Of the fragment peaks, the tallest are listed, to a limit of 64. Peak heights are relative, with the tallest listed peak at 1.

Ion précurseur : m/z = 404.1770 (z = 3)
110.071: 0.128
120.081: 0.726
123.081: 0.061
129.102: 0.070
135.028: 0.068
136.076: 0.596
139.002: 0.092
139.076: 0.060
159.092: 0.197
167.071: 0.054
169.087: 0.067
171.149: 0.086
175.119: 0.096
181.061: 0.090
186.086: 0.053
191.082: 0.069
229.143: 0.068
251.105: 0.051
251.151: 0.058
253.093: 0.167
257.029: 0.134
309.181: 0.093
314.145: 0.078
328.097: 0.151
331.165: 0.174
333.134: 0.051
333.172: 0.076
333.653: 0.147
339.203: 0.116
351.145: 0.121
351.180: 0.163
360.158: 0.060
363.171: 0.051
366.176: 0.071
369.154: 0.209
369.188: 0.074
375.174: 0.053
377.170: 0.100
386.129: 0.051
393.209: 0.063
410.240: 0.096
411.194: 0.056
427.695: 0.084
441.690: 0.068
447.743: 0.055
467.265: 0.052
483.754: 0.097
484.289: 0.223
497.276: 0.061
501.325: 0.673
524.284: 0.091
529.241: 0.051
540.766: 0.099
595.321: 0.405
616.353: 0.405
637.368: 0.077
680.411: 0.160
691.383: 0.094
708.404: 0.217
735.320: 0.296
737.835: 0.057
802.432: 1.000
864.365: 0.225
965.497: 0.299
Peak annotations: 253.09: b2 | 366.18: b3 | 529.24: b4 | 333.65: b5^2 | 377.17: b6^2 | 441.69: b7^2 | 735.32: b6-18 | 864.37: b7-18 | 110.07: imm. H | 120.08: imm. F | 136.08: imm. Y
Peptide: DHIYHSEYF (confidence 98%)
PTMs: none
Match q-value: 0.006
Precursor neutral mass: 1209.509 Da
Residues the ladder does not order: D1-H2, Y8-F9

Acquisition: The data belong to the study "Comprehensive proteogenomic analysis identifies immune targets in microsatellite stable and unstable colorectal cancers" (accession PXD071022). Source organism: Homo sapiens. Sample details: material: primary tumor tissue (colon); clinical group: colorectal adenocarcinoma; extract: HLA class I peptides (W6/32 immunoprecipitation). Digestion: none; peptides measured without protease treatment. Tandem mass spectra were obtained on Orbitrap Ascend.